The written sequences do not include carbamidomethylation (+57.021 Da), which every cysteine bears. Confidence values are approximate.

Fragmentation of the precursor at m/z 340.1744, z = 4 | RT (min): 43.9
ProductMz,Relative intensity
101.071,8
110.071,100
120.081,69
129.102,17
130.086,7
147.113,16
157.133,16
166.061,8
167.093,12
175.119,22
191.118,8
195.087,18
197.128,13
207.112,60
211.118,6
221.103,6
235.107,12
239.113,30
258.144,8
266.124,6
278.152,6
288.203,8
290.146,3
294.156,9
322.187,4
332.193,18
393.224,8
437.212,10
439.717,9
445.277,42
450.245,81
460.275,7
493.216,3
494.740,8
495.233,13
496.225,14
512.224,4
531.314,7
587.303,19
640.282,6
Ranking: {"LTHQGSFHGAFR": 0.99}
Modifications: none
Molecular formula: C61H88N20O16
Precursor mass error: -0.2 ppm
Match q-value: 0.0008
Residues whose order the peaks leave open: L1-Q4, G5-F7
Fragment assignments: 101.071 (immonium Q), 110.071 (immonium H), 120.081 (immonium F), 167.093 (int. HG-CO), 175.119 (y1), 195.087 (int. HG), 197.128 (b2-H2O), 207.112 (int. SF-CO), 211.118 (int. TH-CO), 221.103 (int. TH-H2O), 235.107 (int. SF), 239.113 (int. TH), 266.124 (int. HQ), 294.156 (y5^2), 322.187 (y2), 393.224 (y3), 439.717 (y8^2), 450.245 (y4), 494.740 (y9-H2O^2), 495.233 (y9-NH3^2), 587.303 (y5)

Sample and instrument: Protease: trypsin. The measurements were made on Q Exactive Plus.